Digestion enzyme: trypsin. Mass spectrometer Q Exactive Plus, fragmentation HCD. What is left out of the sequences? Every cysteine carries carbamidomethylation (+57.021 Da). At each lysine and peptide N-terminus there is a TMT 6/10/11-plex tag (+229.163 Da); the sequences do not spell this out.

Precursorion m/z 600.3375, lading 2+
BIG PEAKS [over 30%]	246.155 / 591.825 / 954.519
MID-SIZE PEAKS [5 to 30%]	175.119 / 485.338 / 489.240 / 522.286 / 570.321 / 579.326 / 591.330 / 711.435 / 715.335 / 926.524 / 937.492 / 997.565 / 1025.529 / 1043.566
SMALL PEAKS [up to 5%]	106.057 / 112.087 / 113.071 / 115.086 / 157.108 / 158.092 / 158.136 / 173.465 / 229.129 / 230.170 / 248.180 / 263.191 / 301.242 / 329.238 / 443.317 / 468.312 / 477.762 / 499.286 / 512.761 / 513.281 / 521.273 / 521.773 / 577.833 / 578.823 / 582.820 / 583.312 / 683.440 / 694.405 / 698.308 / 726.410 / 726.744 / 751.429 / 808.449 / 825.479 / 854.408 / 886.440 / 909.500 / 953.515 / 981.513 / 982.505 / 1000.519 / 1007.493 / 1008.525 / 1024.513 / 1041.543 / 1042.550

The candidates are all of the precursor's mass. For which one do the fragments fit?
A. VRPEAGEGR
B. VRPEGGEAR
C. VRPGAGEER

B

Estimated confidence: 0.99
Explained peaks: y1 175.119, y2 246.155, y5 489.240, y7 715.335, b1 329.238, b2 485.338, b4 711.435, b6 825.479, b7 954.519, b7^2+ 477.762, b8^2+ 513.281, y1-H2O 157.108, y1-NH3 158.092, y2-NH3 229.129, y7-NH3 698.308, y8-NH3 854.408, b2-NH3 468.312, b4-NH3 694.405, b5-NH3 751.429, b6-NH3 808.449, b7-NH3 937.492, b8-NH3 1008.525, a1 301.242, a4 683.440, a7 926.524, precursor-H2O^2+ 591.330, precursor-NH3^2+ 591.825, immonium R-NH3 112.087, intact tag 230.170